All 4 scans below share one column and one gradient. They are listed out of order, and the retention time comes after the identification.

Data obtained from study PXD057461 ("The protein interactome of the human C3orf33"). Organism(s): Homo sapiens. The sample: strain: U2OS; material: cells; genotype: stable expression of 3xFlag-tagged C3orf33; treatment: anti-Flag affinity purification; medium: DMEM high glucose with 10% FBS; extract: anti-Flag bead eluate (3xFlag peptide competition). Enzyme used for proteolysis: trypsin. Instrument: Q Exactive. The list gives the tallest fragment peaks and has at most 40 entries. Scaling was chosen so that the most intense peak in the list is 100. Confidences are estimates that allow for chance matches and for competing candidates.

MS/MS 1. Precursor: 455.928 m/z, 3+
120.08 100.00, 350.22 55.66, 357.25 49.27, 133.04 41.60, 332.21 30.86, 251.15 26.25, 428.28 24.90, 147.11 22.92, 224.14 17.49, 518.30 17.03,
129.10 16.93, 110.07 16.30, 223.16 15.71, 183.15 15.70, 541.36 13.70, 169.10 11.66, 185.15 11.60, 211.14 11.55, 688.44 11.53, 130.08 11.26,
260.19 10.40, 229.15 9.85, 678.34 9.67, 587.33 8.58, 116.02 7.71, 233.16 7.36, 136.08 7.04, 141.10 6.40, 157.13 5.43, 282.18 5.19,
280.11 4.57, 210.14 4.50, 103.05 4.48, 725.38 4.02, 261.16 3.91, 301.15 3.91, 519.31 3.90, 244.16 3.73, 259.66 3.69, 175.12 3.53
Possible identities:
#1 HIVPAC(cam)FLAPLK, secure, 99%
What each peak is: 147.11: y1, 357.25: y3, 428.28: y4, 541.36: y5, 688.44: y6, 251.15: b2, 350.22: b3, 224.14: b4(2+), 518.30: b5, 259.66: b5(2+), 678.34: b6, 129.10: y1-H2O, 332.21: b3-H2O, 223.16: a2, 141.10: int PA-CO, 169.10: int PA, 183.15: int PL-CO, 211.14: int PL, 233.16: int FL-CO, 261.16: int FL, 282.18: int LAP, 110.07: imm H, 120.08: imm F, 133.04: imm C(cam)
Retention time: 45.3 min

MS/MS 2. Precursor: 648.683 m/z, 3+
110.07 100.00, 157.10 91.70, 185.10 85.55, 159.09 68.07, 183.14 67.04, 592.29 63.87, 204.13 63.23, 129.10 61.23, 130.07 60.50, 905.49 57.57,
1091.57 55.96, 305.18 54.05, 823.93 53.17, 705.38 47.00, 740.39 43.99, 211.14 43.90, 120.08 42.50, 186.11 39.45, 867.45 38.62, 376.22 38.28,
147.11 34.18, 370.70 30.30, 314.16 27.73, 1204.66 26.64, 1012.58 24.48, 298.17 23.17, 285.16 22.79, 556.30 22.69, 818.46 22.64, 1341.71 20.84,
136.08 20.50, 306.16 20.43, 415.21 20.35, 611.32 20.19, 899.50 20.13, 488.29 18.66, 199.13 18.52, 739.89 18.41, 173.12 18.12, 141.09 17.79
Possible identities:
#1 LPSPAHHLWSLLSEATGK, secure, 99%
What each peak is: 147.11: y1, 204.13: y2, 305.18: y3, 376.22: y4, 592.29: y6, 705.38: y7, 818.46: y8, 905.49: y9, 1091.57: y10, 1204.66: y11, 1341.71: y12, 739.89: y13(2+), 823.93: y15(2+), 867.45: y16(2+), 211.14: b2, 740.39: b7, 370.70: b7(2+), 611.32: b11-H2O(2+), 556.30: int PAHHL, 110.07: imm H, 159.09: imm W
Retention time: 49.8 min

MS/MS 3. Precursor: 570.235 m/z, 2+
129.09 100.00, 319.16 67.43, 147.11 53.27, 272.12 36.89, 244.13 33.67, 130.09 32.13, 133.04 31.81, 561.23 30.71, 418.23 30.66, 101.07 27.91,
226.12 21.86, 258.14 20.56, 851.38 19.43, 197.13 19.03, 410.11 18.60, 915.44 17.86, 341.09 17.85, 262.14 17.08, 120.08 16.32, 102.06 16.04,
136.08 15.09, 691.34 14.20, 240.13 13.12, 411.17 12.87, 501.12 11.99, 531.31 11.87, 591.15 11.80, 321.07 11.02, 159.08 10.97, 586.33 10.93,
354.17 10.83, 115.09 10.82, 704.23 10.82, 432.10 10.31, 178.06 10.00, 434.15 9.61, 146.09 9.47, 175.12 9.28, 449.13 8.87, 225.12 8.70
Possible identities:
#1 QC(cam)C(cam)C(cam)IVGDK, secure, 99%
What each peak is: 147.11: y1, 262.14: y2, 319.16: y3, 418.23: y4, 531.31: y5, 691.34: y6, 851.38: y7, 449.13: b3, 130.09: y1-NH3, 244.13: y2-H2O, 432.10: b3-NH3, 591.15: b4-H2O, 704.23: b5-H2O, 561.23: precursor-H2O(2+), 321.07: int C(cam)C(cam), 434.15: int C(cam)C(cam)I
Retention time: 15.3 min

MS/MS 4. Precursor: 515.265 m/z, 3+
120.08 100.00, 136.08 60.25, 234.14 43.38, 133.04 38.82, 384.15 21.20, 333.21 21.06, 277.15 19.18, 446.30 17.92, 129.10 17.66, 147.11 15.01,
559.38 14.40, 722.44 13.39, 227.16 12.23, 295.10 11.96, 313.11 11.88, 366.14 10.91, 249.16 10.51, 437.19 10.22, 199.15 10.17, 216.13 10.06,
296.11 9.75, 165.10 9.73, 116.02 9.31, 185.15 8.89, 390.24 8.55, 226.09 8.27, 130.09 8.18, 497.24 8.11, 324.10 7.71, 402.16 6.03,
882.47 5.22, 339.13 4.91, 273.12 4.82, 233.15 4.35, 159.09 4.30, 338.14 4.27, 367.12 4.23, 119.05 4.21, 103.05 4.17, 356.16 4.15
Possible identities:
#1 ENSALFC(cam)YLLVSK, secure, 99%
What each peak is: 147.11: y1, 234.14: y2, 333.21: y3, 446.30: y4, 559.38: y5, 722.44: y6, 882.47: y7, 402.16: b4, 130.09: y1-NH3, 226.09: b2-H2O, 313.11: b3-H2O, 384.15: b4-H2O, 497.24: b5-H2O, 273.12: int NSA, 324.10: int C(cam)Y, 390.24: int YLL, 437.19: int C(cam)YL, 120.08: imm F, 133.04: imm C(cam), 136.08: imm Y
Retention time: 50.5 min